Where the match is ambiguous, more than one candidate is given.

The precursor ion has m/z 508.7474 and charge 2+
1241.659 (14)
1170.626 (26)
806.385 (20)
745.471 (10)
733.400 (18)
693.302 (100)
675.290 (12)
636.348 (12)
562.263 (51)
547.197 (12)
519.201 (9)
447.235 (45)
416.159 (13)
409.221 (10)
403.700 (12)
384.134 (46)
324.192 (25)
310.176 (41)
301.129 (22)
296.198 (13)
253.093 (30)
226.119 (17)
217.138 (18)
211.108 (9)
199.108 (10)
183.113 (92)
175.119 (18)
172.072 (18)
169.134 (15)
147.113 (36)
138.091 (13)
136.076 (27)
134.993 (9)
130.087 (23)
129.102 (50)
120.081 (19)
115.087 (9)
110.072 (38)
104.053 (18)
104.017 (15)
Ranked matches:
1) [Gln->pyro-Glu]-QVIMDHYK (99%)
Mods: cyclisation to pyroglutamate on the N-terminus; Share of listed intensity explained: 74%; Protein: Zinc-dependent sulfurtransferase SufU (sufU, O32163); Residues: 13-20; Taxon: Bacillus subtilis; Order not shown by the fragments: Q1-V2
Identified fragments: 693.302 y5 | 183.113 a2 | 562.263 y4 | 129.102 y1-H2O | 384.134 int MDH | 447.235 y3 | 310.176 y2 | 110.072 imm(H) | 147.113 y1 | 253.093 int DH | 136.076 imm(Y) | 324.192 b3 | 130.087 y1-NH3 | 301.129 int HY | 806.385 y6 | 104.053 imm(M) | 296.198 a3 | 416.159 int DHY | 547.197 int MDHY | 403.700 y6++ | 675.290 y5-H2O | 211.108 b2

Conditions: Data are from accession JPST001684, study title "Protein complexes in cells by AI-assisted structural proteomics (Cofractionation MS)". Species: Bacillus subtilis subsp. subtilis str. 168. Recorded for this sample: strain: 168. The digestion used trypsin. The peptides were measured on Q Exactive.